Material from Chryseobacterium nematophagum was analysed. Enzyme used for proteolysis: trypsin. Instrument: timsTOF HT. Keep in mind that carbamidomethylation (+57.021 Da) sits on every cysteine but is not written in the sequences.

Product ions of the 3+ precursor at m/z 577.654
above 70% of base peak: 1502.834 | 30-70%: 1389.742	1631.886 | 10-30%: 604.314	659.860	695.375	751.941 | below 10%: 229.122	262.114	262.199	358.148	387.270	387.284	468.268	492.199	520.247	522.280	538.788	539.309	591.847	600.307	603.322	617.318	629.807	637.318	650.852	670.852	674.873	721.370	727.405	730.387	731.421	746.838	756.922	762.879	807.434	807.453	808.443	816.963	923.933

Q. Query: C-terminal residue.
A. Arginine (R)

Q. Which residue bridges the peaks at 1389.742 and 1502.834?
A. A difference of 113.092 is observed; it matches leucine or isoleucine (L/I), residue mass 113.084.

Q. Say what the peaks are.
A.
387.27 → y3 +LVR
538.79 → y9 2+
603.32 → y10 2+ +E
659.86 → y11 2+ +L
1389.74 → y12 +A
695.38 → y12 2+
1502.83 → y13 +L
1631.89 → y14 +E
229.12 → b2 +VE
731.42 → y6-NH3
650.85 → y11-H2O 2+
807.43 → y14-H2O 2+

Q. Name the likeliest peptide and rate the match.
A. VELALEGDRFVDLVR
Assignment confidence: 0.99

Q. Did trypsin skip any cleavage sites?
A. 1, namely after R9.

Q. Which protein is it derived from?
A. RagB/SusD family nutrient uptake outer membrane protein (D1632_13010, A0A3M7L919), residues 416 to 430.

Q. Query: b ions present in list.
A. b2.

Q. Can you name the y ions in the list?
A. y3, y9, y10, y11, y12, y13 and y14.